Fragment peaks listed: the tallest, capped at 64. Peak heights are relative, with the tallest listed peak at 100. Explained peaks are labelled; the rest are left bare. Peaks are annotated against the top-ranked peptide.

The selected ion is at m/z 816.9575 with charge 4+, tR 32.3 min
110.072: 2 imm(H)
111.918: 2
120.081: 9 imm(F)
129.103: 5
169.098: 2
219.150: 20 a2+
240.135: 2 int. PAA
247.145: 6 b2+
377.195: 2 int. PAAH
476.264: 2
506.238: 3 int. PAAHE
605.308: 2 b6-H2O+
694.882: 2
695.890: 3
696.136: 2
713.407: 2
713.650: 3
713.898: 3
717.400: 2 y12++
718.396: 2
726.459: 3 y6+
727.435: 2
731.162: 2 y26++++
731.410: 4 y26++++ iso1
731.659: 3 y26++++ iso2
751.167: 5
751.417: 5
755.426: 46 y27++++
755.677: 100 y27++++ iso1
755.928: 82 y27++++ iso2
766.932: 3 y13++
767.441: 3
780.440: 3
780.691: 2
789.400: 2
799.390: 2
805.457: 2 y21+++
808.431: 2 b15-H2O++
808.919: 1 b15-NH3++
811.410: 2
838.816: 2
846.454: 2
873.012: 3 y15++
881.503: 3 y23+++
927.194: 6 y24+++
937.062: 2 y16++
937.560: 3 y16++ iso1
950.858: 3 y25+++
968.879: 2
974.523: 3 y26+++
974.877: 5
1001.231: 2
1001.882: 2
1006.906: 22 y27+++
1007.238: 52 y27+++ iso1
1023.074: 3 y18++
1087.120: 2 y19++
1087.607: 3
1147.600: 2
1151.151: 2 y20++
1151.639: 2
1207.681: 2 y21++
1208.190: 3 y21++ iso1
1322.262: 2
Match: FVPAAHEVLQQGDKLVVIGRHEDVLRLEP
Confidence: 99%
Could also be: none in contention
Calculated monoisotopic mass: 3263.7779 Da; Precursor mass error: +7.0 ppm; Share of listed intensity explained: 84%; Cleavages seen: 14 of 28; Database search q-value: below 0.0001; Measured neutral mass: 3263.801 Da; Order not fixed by the main ion series: F1-V2, E7-V8, G12-D13, L15-V16, I18-D23, V24-P29

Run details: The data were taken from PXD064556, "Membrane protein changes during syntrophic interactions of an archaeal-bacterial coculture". Species listed for the study: Nitratidesulfovibrio vulgaris str. Hildenborough and Methanococcus maripaludis S2. Recorded for this sample: material: whole cells; medium: CCMA medium, anaerobic, 37 °C; time: stationary phase. The proteins were cleaved with trypsin. The measurements used Orbitrap Exploris 480 as the mass spectrometer and HCD for fragmentation.